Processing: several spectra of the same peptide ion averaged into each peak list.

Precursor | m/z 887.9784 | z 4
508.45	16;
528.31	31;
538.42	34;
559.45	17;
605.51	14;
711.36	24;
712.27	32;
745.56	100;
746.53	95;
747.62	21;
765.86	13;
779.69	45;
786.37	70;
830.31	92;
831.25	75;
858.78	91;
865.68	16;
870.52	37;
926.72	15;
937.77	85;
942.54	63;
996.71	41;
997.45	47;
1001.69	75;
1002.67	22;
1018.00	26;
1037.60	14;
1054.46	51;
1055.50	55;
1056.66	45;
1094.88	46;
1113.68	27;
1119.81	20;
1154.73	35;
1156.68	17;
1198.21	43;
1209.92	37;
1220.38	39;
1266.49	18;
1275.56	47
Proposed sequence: [+304.2054]-GLNGVPNVVEC[+57.0215]SFVQSTITELPFFASK[+304.2054]
Certainty: 0.60
Other possibilities: something unlisted (prob. 0.40)
Peak annotations: y2 538.42, b5 745.56, y11(2+) 779.69, b16(2+) 996.71, b8-H2O 1037.60, b8 1055.50, b8 iso1 1056.66, y7 1113.68, b9 1154.73, y18(2+) 1198.21, b21-H2O(2+) 1266.49, b21(2+) 1275.56

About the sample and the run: Taxon: Arabidopsis thaliana. MS2 fragmentation method: CID. Fragment tolerance: 0.5 m/z.